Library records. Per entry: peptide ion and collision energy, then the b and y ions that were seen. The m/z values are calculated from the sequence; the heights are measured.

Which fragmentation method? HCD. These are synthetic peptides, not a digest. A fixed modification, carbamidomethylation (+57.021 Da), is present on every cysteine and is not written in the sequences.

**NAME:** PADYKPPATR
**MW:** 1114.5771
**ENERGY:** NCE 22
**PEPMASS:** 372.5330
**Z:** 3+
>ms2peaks
575.282 : 0.20 b5
541.309 : 0.76 y5
509.769 : 0.71 y9^2
474.251 : 0.40 y8^2
447.187 : 0.18 b4
444.257 : 0.66 y4
416.737 : 0.19 y7^2
347.204 : 0.10 y3
336.671 : 0.42 b6^2
335.206 : 0.09 y6^2
288.145 : 0.11 b5^2
284.124 : 0.35 b3
271.158 : 1.00 y5^2
222.632 : 0.05 y4^2
175.119 : 0.07 y1
169.097 : 0.15 b2

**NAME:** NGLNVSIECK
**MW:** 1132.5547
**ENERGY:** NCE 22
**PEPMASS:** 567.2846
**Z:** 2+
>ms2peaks
1019.519 : 0.05 y9
987.456 : 0.02 b9
962.498 : 0.11 y8
849.413 : 1.00 y7
827.426 : 0.03 b8
735.371 : 0.33 y6
698.383 : 0.02 b7
636.302 : 0.84 y5
585.299 : 0.03 b6
549.270 : 0.14 y4
510.263 : 0.07 y9^2
498.267 : 0.22 b5
481.752 : 0.09 y8^2
436.186 : 0.16 y3
425.210 : 0.03 y7^2
399.199 : 0.17 b4
307.143 : 0.16 y2
285.156 : 0.63 b3
172.072 : 0.26 b2
147.113 : 0.06 y1

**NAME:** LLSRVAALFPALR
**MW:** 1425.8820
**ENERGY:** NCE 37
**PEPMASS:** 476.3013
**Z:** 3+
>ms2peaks
971.604 : 0.03 b9
957.588 : 0.02 y9
858.520 : 0.05 y8
824.535 : 0.35 b8
787.482 : 0.03 y7
716.445 : 0.04 y6
711.451 : 0.45 b7
657.406 : 0.11 y12^2
640.414 : 0.07 b6
603.361 : 0.18 y5
600.864 : 0.18 y11^2
569.377 : 0.02 b5
557.348 : 0.01 y10^2
470.309 : 0.05 b4
456.293 : 1.00 y4
359.240 : 0.19 y3
356.229 : 0.01 b7^2
320.711 : 0.01 b6^2
302.184 : 0.01 y5^2
288.203 : 0.06 y2
235.658 : 0.01 b4^2
228.650 : 0.22 y4^2
227.175 : 0.02 b2
175.119 : 0.20 y1